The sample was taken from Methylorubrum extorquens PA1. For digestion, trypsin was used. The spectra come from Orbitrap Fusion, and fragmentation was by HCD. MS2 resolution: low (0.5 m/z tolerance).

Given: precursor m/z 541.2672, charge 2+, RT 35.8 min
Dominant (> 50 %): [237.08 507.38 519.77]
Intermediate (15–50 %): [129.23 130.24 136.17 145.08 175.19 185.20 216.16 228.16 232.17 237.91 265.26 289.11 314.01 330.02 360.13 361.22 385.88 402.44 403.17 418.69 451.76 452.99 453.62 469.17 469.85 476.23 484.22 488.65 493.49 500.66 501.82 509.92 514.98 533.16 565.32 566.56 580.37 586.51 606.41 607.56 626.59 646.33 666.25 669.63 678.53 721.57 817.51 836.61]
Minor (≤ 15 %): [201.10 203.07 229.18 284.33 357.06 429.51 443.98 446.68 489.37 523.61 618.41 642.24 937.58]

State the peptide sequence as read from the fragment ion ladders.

The precursor's neutral mass is 1080.520 Da, given m/z 541.2672 and charge 2+.

Take water plus a proton (19.018) as the start and read the y series from the C-terminus:
y1 175.19: +156.17 = R
y2 232.17: +56.98 = G
y3 360.13: +127.96 = K/Q
y4 507.38: +147.25 = F
y5 606.41: +99.03 = V
y6 721.57: +115.16 = D
y7 836.61: +115.04 = D
y8 937.58: +100.97 = T
Going from the last y ion to the whole peptide (MH+): 143.95 = a gap consistent with G + S

b ladder, read from the N-terminal end, beginning with a proton (1.007):
b ion 145.08: +144.07 = a gap consistent with G + S
b ion 361.22: +216.14 = a gap consistent with D + T, or E + S
b ion 476.23: +115.01 = D

Together the steps give [144.07 Da]TDDVF(K/Q)GR, with each open stretch written as its mass.

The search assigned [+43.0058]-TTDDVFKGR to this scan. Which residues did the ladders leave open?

[+43.0058]-T accounts for the 144.07 gap (calc. 144.053).
Calculated mass 1080.520 Da; observed 1080.520 Da.

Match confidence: 90%
Labelled peaks: 145.08 is b1 | 175.19 is y1 | 228.16 is b2-H2O | 232.17 is y2 | 360.13 is y3 | 361.22 is b3 | 469.17 is y8²⁺ | 476.23 is b4 | 507.38 is y4 | 606.41 is y5 | 721.57 is y6 | 836.61 is y7 | 937.58 is y8